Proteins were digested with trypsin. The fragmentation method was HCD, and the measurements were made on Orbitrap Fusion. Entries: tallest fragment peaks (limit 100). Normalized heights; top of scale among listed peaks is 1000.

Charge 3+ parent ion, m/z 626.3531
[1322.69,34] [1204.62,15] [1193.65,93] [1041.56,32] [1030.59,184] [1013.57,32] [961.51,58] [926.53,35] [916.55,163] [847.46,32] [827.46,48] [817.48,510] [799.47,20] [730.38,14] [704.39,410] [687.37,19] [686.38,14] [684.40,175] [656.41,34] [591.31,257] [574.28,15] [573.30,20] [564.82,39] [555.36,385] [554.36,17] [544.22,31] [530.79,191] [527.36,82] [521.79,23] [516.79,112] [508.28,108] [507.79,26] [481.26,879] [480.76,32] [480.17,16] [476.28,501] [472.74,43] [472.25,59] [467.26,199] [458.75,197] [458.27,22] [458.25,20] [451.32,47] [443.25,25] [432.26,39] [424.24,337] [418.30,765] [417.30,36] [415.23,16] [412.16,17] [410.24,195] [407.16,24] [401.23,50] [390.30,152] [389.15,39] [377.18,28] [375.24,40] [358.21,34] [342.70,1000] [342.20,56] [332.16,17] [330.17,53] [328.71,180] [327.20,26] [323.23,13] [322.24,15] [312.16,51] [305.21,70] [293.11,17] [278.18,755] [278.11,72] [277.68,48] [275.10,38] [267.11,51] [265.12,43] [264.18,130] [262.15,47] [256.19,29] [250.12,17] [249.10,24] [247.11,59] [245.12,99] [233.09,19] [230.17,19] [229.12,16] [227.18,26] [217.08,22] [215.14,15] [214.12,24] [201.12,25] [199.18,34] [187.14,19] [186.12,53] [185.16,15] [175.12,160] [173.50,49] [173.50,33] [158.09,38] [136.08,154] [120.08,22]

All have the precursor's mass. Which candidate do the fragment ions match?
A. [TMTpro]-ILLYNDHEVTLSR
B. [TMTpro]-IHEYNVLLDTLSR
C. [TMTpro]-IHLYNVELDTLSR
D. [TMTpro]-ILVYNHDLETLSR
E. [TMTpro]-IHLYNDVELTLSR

Chosen: B ([TMTpro]-IHEYNVLLDTLSR).

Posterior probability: 99%
Fragment matches:
b3^2+: 342.70
b5^2+: 481.26
b1: 418.30
b2^2+: 278.18
y7: 817.48
y4: 476.28
y6: 704.39
b2: 555.36
b4^2+: 424.24
y5: 591.31
b6^2+: 530.79
y9: 1030.59
b3: 684.40
y8: 916.55
y1: 175.12
immonium Y: 136.08
a1: 390.30
y2-NH3: 245.12
y10: 1193.65
a2: 527.36
int(YN): 278.11
intact tag: 305.21
b5-H2O^2+: 472.25
b5: 961.51
int(LLD): 342.20
int(NV-CO): 186.12
int(LDT): 330.17
int(LDT-H2O): 312.16
int(HE): 267.11
y2: 262.15
b5-NH3^2+: 472.74
int(EY-CO): 265.12
y3: 375.24
int(EYN-H2O): 389.15
int(EY-H2O): 275.10
y1-NH3: 158.09
y11: 1322.69
int(LL-CO): 199.18
a3: 656.41
y3-NH3: 358.21
y9-NH3: 1013.57
b4: 847.46
int(HEYN): 544.22
int(YNV): 377.18
int(LL): 227.18
int(NVL): 327.20
int(LLDT): 443.25
int(LS): 201.12
int(HE-H2O): 249.10
int(NV): 214.12
int(EYN): 407.16
b6-H2O^2+: 521.79
y4-H2O: 458.27
int(DT): 217.08
y7-H2O: 799.47
y5-H2O: 573.30
y6-NH3: 687.37
int(TL-CO): 187.14
int(YN-CO): 250.12
int(EY): 293.11
b4-H2O^2+: 415.23
int(LD): 229.12
int(TL): 215.14
y5-NH3: 574.28
y12^2+: 730.38
y6-H2O: 686.38